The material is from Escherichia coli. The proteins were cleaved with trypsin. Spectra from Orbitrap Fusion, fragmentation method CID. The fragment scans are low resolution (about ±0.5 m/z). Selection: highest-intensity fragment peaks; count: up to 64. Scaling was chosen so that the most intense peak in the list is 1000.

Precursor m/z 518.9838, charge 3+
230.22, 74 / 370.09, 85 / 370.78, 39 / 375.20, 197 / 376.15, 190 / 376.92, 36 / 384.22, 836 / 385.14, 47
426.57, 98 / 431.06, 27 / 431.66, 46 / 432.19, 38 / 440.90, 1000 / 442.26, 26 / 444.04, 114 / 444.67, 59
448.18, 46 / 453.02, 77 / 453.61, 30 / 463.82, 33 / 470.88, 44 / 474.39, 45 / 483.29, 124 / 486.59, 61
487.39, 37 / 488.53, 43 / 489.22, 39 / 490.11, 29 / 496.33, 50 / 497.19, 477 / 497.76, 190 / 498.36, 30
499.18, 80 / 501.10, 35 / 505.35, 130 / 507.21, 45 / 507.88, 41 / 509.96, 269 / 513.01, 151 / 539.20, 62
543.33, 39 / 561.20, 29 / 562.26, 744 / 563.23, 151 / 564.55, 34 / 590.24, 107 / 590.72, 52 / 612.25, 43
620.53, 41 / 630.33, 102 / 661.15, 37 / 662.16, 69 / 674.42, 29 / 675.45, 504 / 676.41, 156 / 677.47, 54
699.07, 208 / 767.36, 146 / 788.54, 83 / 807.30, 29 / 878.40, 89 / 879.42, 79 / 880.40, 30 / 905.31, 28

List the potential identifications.
1. (+229.16)-AELSHLLGEK(+229.16): 99%

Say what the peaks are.
m/z 375.20: b5-H2O++
m/z 384.22: b5++
m/z 440.90: b6++
m/z 497.19: b7++
m/z 505.35: y2
m/z 513.01: prec-H2O+++
m/z 543.33: b3
m/z 562.26: y3
m/z 590.24: b9++
m/z 630.33: b4
m/z 675.45: y4
m/z 676.41: y4 M+1
m/z 767.36: b5
m/z 788.54: y5

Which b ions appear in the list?
b3, b4, b5, b6, b7 and b9.

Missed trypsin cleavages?
The peptide contains none.

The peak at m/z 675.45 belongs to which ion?
It is y4 at m/z 675.45: the last 4 residues (LGEK), charge 1+.

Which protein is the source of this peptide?
Uncharacterized protein YcbJ (ycbJ, P0AB04), residues 6 to 15.